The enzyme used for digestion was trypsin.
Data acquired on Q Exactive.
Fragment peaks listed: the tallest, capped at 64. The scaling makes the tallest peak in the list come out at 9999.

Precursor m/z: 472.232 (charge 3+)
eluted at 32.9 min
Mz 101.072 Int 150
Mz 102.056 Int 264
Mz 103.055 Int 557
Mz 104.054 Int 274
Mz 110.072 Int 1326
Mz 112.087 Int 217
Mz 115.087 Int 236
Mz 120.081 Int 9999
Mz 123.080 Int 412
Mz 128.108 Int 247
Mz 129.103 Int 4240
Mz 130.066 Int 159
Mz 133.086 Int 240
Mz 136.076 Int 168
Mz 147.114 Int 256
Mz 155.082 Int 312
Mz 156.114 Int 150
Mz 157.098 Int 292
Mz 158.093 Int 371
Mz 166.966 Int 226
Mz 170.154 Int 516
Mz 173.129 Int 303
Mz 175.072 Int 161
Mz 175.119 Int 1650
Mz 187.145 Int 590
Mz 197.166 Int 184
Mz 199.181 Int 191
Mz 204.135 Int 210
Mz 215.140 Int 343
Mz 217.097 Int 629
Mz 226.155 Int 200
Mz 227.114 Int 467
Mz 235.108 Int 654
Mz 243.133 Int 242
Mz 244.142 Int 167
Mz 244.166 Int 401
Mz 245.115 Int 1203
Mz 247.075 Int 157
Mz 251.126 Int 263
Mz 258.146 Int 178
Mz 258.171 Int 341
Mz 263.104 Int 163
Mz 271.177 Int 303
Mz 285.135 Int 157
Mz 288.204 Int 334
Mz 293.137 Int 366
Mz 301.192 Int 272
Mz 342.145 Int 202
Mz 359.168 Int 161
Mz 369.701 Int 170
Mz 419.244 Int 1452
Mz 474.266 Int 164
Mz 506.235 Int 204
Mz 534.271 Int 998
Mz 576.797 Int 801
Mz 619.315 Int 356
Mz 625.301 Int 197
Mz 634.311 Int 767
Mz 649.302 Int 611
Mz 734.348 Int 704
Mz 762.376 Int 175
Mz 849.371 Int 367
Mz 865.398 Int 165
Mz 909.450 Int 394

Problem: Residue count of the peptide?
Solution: Its length is 11 residues.

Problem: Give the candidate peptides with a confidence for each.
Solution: FDSRFLDDMLR (0.99)

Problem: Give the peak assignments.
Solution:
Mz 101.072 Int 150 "n/a"
Mz 102.056 Int 264 "n/a"
Mz 103.055 Int 557 "n/a"
Mz 104.054 Int 274 "imm M"
Mz 110.072 Int 1326 "n/a"
Mz 112.087 Int 217 "imm R-NH3"
Mz 115.087 Int 236 "n/a"
Mz 120.081 Int 9999 "imm F"
Mz 123.080 Int 412 "n/a"
Mz 128.108 Int 247 "n/a"
Mz 129.103 Int 4240 "n/a"
Mz 130.066 Int 159 "n/a"
Mz 133.086 Int 240 "n/a"
Mz 136.076 Int 168 "n/a"
Mz 147.114 Int 256 "n/a"
Mz 155.082 Int 312 "n/a"
Mz 156.114 Int 150 "n/a"
Mz 157.098 Int 292 "n/a"
Mz 158.093 Int 371 "y(1)-NH3"
Mz 166.966 Int 226 "n/a"
Mz 170.154 Int 516 "n/a"
Mz 173.129 Int 303 "n/a"
Mz 175.072 Int 161 "n/a"
Mz 175.119 Int 1650 "y(1)"
Mz 187.145 Int 590 "n/a"
Mz 197.166 Int 184 "n/a"
Mz 199.181 Int 191 "n/a"
Mz 204.135 Int 210 "n/a"
Mz 215.140 Int 343 "n/a"
Mz 217.097 Int 629 "n/a"
Mz 226.155 Int 200 "n/a"
Mz 227.114 Int 467 "n/a"
Mz 235.108 Int 654 "a(2)"
Mz 243.133 Int 242 "n/a"
Mz 244.142 Int 167 "int SR"
Mz 244.166 Int 401 "n/a"
Mz 245.115 Int 1203 "n/a"
Mz 247.075 Int 157 "int DM"
Mz 251.126 Int 263 "n/a"
Mz 258.146 Int 178 "n/a"
Mz 258.171 Int 341 "n/a"
Mz 263.104 Int 163 "b(2)"
Mz 271.177 Int 303 "y(2)-NH3"
Mz 285.135 Int 157 "n/a"
Mz 288.204 Int 334 "y(2)"
Mz 293.137 Int 366 "n/a"
Mz 301.192 Int 272 "n/a"
Mz 342.145 Int 202 "n/a"
Mz 359.168 Int 161 "int DSR"
Mz 369.701 Int 170 "n/a"
Mz 419.244 Int 1452 "y(3)"
Mz 474.266 Int 164 "n/a"
Mz 506.235 Int 204 "b(4)"
Mz 534.271 Int 998 "y(4)"
Mz 576.797 Int 801 "y(9)²⁺"
Mz 619.315 Int 356 "n/a"
Mz 625.301 Int 197 "y(10)-H2O²⁺"
Mz 634.311 Int 767 "y(10)²⁺"
Mz 649.302 Int 611 "y(5)"
Mz 734.348 Int 704 "n/a"
Mz 762.376 Int 175 "y(6)"
Mz 849.371 Int 367 "n/a"
Mz 865.398 Int 165 "n/a"
Mz 909.450 Int 394 "y(7)"

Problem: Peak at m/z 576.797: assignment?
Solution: It is y(9)²⁺ at m/z 576.797: the last 9 residues (SRFLDDMLR), charge 2+.

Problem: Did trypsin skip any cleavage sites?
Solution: 1 left uncut: after R4.

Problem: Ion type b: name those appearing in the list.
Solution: b2 and b4.